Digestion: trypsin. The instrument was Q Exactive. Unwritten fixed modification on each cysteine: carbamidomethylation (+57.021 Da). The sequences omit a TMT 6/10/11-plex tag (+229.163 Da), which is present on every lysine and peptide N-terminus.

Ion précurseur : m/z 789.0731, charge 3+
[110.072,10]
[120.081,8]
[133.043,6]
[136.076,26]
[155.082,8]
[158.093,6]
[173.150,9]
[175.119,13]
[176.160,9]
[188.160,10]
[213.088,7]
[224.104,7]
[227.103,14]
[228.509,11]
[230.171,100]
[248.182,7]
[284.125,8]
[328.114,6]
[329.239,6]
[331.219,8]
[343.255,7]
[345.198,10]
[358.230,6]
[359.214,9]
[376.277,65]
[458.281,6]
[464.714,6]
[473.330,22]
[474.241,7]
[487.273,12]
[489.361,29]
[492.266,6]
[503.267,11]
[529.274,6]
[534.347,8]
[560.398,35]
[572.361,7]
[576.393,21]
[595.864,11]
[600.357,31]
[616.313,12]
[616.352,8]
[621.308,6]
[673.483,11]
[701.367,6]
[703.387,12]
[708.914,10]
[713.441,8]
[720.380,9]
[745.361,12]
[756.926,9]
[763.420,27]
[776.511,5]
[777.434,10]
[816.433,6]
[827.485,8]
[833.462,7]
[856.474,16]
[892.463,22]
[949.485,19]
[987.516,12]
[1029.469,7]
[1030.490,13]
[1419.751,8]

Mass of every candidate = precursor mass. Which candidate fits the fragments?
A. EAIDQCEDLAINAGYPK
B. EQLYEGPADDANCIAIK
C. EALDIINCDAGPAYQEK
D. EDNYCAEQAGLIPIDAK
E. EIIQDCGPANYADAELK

B: EQLYEGPADDANCIAIK.

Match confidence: 99%
Peak assignments: imm(C(cam)) = 133.043, imm(Y) = 136.076, intact tag = 230.171, int. EGP = 284.125, a1 = 331.219, b1 = 359.214, y1 = 376.277, b2 = 487.273, y2 = 489.361, y3 = 560.398, a3 = 572.361, b3 = 600.357, y9-NH3++ = 616.313, y4 = 673.483, b4 = 763.420, b5 = 892.463, b6 = 949.485